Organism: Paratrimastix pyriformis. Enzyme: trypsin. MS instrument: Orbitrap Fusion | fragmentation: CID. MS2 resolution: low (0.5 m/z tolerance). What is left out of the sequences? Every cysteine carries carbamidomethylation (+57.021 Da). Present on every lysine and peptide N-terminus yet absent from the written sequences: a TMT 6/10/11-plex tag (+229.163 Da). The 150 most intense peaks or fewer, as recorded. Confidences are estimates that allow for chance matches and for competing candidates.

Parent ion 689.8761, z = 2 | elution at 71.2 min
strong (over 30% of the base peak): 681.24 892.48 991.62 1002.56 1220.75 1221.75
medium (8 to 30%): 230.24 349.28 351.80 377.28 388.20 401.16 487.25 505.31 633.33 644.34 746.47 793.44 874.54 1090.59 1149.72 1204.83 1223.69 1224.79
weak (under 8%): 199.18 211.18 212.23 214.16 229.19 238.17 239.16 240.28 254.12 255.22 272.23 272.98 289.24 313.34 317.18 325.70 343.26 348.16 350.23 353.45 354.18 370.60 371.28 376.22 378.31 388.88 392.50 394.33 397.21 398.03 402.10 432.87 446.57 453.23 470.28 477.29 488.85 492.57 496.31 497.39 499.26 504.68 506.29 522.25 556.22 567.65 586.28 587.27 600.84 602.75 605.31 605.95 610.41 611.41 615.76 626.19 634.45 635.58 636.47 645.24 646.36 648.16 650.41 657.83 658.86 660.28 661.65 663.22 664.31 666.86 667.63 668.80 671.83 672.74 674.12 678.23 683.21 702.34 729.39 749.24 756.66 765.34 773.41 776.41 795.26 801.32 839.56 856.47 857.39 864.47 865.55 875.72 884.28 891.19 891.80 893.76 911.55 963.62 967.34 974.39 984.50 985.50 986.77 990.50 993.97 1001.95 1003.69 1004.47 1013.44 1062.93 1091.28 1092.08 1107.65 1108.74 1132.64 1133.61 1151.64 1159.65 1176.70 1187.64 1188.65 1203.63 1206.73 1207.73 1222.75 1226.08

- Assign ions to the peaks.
  y2-NH3 = 272.23 | y2 = 289.24 | a1 = 349.28 | y3-NH3 = 371.28 | b1 = 377.28 | b1 isotope = 378.31 | y3 = 388.20 | y4-NH3 = 470.28 | a2 = 477.29 | y4 or b2-H2O = 487.25 | b2 = 505.31 | b2 isotope = 506.29 | y5 = 586.28 | y5 isotope = 587.27 | a3 = 605.31 | b3 = 633.33 | b3 isotope = 634.45 | parent-H2O^2 = 681.24 | y6 = 746.47 | b4 = 793.44 | y7-H2O = 856.47 | y7-NH3 = 857.39 | a5 = 864.47 | y7 = 874.54 | y7 isotope = 875.72 | b5 = 892.48 | a6 = 963.62 | y8-NH3 = 985.50 | b6 = 991.62 | y8 = 1002.56 | y8 isotope = 1003.69 | b7 = 1090.59 | b8 = 1204.83

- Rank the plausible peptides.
  FQQCVVVNR (almost certain)

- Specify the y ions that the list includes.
  y2, y3, y5, y6, y7 and y8.

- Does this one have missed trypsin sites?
  No missed sites.